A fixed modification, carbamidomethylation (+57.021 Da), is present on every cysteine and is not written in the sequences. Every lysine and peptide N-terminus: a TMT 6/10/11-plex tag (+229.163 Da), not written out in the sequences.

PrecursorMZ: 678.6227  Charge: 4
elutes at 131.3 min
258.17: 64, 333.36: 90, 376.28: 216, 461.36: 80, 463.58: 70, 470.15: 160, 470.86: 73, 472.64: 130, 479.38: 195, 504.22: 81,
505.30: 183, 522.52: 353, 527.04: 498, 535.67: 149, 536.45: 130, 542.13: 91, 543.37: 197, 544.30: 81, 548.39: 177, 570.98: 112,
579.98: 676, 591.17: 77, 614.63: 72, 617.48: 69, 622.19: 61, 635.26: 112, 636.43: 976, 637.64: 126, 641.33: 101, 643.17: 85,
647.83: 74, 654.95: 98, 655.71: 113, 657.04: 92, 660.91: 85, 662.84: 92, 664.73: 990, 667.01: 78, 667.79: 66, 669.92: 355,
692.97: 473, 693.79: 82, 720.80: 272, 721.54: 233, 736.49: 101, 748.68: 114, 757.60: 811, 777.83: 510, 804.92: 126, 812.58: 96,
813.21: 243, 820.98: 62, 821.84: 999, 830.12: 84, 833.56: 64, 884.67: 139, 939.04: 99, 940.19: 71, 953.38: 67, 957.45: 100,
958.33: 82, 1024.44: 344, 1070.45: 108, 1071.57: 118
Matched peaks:
  333.36 y3²⁺
  376.28 y1
  505.30 y2
  522.52 y7²⁺
  543.37 b3
  544.30 b3 isotope
  636.43 y9²⁺
  664.73 b10²⁺
  692.97 y10²⁺
  720.80 b11²⁺
  736.49 y4
  757.60 y11²⁺
  777.83 b12²⁺
  821.84 y12²⁺
  884.67 b14²⁺
  953.38 b15²⁺
  957.45 b7
  1024.44 b17²⁺
  1070.45 b8
Assignment: LSLPTDTLQELLDVHAACEK
Reliability: 0.85
Alternative assignments: LSLPTDTIQELLDVHAACEK (0.15)
The sequence fits with Ile and with Leu.
Molecular formula: C113[13C]8H201N27[15N]2O38S
Monoisotopic mass: 2710.4617 Da
Precursor mass error: -0.0 ppm
Matched intensity: 54%
Bond coverage: 14 of 19
Observed mass: 2710.462 Da
Residues whose order the peaks leave open: L1-L3, P4-T7

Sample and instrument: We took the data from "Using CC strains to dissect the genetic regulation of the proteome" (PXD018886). Taxonomy: Mus musculus. Liver proteomes from male and female mice of 58 Collaborative Cross inbred strains were profiled to study genetic and sex regulation of protein abundance and map protein QTLs. Samples were multiplexed in twelve TMT11plex sets with a pooled reference channel, each fractionated before LC-MS/MS. Sample conditions: material: liver; strain: Collaborative Cross inbred strains (mixed); mixed: 10 Collaborative Cross mice of both sexes plus pooled reference channel. The proteins underwent trypsin digestion. The fragmentation method was CID, and the measurements were made on Orbitrap Fusion Lumos. Fragment masses are of low resolution, good to about 0.5 m/z.